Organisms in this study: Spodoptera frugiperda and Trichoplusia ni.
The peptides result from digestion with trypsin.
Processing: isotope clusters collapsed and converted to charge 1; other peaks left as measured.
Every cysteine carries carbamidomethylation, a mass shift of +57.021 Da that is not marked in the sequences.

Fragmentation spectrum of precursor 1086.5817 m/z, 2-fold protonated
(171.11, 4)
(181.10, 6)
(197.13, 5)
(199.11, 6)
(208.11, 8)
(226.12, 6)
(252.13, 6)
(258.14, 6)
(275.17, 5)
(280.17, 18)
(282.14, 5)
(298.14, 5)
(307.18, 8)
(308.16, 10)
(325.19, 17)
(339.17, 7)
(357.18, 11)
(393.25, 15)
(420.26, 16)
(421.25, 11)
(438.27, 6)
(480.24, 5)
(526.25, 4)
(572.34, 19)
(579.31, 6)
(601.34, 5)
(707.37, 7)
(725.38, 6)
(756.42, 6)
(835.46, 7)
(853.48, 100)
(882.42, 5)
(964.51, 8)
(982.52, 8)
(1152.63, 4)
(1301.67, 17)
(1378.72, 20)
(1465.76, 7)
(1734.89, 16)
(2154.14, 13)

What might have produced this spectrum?
QPVLPTASPEAVEPPSPTVQK (0.99)

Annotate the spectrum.
171.11 -> int AV, 181.10 -> int PT-H2O, 197.13 -> int PV, 199.11 -> int PT, 208.11 -> b2-H2O, 226.12 -> b2, 258.14 -> y2-NH3, 275.17 -> y2, 282.14 -> int PPS, 307.18 -> b3-H2O, 308.16 -> b3-NH3, 325.19 -> b3, 357.18 -> int PTAS, 420.26 -> b4-H2O, 421.25 -> b4-NH3, 438.27 -> b4, 480.24 -> int PPSPT, 526.25 -> int PEAVE, 572.34 -> y5, 579.31 -> int PPSPTV, 756.42 -> y7, 835.46 -> y8-H2O, 853.48 -> y8, 964.51 -> y9-H2O, 982.52 -> y9, 1152.63 -> y11, 1301.67 -> b13-H2O, 1378.72 -> y13, 1465.76 -> y14, 1734.89 -> y17

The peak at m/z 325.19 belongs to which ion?
The identity of the m/z 325.19 peak is b3: the first 3 residues (QPV), charge 1+.

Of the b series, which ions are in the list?
b2, b3 and b4.

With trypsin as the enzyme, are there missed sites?
None.